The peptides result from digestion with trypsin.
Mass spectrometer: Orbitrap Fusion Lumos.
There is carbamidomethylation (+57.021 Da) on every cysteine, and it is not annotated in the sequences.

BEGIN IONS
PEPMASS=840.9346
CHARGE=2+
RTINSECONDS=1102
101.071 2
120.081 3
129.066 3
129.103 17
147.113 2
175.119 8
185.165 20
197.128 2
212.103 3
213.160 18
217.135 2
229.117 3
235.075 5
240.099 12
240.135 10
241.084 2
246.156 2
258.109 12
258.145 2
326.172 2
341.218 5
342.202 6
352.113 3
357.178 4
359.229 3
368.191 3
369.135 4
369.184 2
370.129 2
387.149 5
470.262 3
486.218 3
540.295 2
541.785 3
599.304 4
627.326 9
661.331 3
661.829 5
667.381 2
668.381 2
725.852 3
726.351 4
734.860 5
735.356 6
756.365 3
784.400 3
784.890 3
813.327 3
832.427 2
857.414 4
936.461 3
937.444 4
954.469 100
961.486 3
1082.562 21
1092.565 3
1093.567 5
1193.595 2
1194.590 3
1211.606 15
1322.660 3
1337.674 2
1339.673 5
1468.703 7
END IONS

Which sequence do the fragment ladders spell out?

The precursor, m/z 840.9346 with charge state 2+, has neutral mass 1679.855 Da.

Beginning at water plus a proton (19.018), read the y ions from the C-terminus:
y1 175.119: +156.101 = R
y2 246.156: +71.037 = A
y4 540.295: +294.139 = perhaps F + F
y5 627.326: +87.031 = S
y6 756.365: +129.039 = E
y7 857.414: +101.049 = T
y8 954.469: +97.055 = P
y9 1082.562: +128.093 = K
y10 1211.606: +129.044 = E
y11 1339.673: +128.067 = Q
y12 1468.703: +129.030 = E
MH+ minus the last y ion: 212.16 = maybe L/I + V; order not shown

The b series goes from the N-terminus, and its starting value is a proton (1.007):
b2 213.160: +212.153 = maybe L/I + V; order not shown
b3 342.202: +129.042 = E
b4 470.262: +128.060 = Q
b5 599.304: +129.042 = E

So far the sequence reads <212.153>EQEKPTES<294.139>AR, with masses in place of the unread parts.

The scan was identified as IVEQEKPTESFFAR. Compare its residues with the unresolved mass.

- IV: calculated 212.152, observed 212.153
- FF: calculated 294.137, observed 294.139
The peptide's calculated mass is 1679.852 Da.

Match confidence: very high
Marked peaks: immonium Q (101.071); immonium F (120.081); y1+ (175.119); a2+ (185.165); b2+ (213.160); int(VE) (229.117); int(EQ-H2O) (240.099); int(EK-H2O) (240.135); y2+ (246.156); int(EQ) (258.109); int(EK) (258.145); b3+ (342.202); int(VEQ) (357.178); int(EQE) (387.149); b4+ (470.262); int(VEQE) (486.218); y4+ (540.295); y9++ (541.785); b5+ (599.304); y5+ (627.326); y11-H2O++ (661.331); y11-NH3++ (661.829); y12-H2O++ (725.852); y12-NH3++ (726.351); y12++ (734.860); y12++ 13C (735.356); y6+ (756.365); y13++ (784.400); prec-NH3++ (832.427); y7+ (857.414); y8-H2O+ (936.461); y8-NH3+ (937.444); y8+ (954.469); y9+ (1082.562); y10-H2O+ (1193.595); y10-NH3+ (1194.590); y10+ (1211.606); y11+ (1339.673); y12+ (1468.703)